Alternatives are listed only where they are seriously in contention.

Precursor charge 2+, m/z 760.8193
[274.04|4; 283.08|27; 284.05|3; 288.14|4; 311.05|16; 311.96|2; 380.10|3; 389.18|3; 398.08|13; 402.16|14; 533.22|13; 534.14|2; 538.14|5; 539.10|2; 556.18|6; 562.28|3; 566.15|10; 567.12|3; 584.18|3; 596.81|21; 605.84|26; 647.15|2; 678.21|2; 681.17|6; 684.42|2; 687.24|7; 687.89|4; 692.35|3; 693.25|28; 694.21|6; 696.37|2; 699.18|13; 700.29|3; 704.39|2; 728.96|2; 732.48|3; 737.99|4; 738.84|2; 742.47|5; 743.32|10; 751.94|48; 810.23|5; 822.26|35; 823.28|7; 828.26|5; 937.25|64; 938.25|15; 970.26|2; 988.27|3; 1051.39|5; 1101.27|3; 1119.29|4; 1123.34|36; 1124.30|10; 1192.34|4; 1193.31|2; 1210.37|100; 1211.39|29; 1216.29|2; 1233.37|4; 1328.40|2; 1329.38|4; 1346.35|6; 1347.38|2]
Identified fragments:
y2 +LR	288.14
y3 +N	402.16
y4 +M	533.22
y5 +C[+57.0215]	693.25
y6 +E	822.26
y7 +D	937.25
y8 +W	1123.34
y8++	562.28
y9 +S	1210.37
y9++	605.84
y10++ +Y	687.24
b2 +FY	311.05
b3 +S	398.08
b4 +W	584.18
b5 +D	699.18
b6 +E	828.26
b7 +C[+57.0215]	988.27
b8 +M	1119.29
b9 +N	1233.37
b10 +L	1346.35
y9-H2O	1192.34
y9-H2O++	596.81
b3-H2O	380.10
b4-H2O	566.15
b5-H2O	681.17
b6-H2O	810.23
b7-H2O	970.26
b8-H2O	1101.27
b9-NH3	1216.29
b10-H2O	1328.40
b10-NH3	1329.38
a2	283.08
a4	556.18
parent-H2O++	751.94
y4 isotope	534.14
y5 isotope	694.21
b5 isotope	700.29
y6 isotope	823.28
y7 isotope	938.25
y8 isotope	1124.30
y9 isotope	1211.39
b10 isotope	1347.38
Suggested sequence: FYSWDEC[+57.0215]MNLR
Certainty: 99%
PTMs: carbamidomethylation on C7 | Chemical formula: C67H93N17O20S2 | Calculated monoisotopic mass: 1519.6224 Da | Error: +1.1 ppm | Bond coverage: 10 of 10 | Residues the ladder does not order: none

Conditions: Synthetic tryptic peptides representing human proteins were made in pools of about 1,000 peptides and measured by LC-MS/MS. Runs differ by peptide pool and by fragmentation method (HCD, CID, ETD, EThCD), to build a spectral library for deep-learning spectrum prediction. Conditions of this sample: run type: standard; material: synthetic tryptic peptide pool. MS2 spectra: CID, acquired on Orbitrap Fusion ETD. Expect fragment mass errors of up to 0.5 m/z. Sample: chemically synthesised peptides.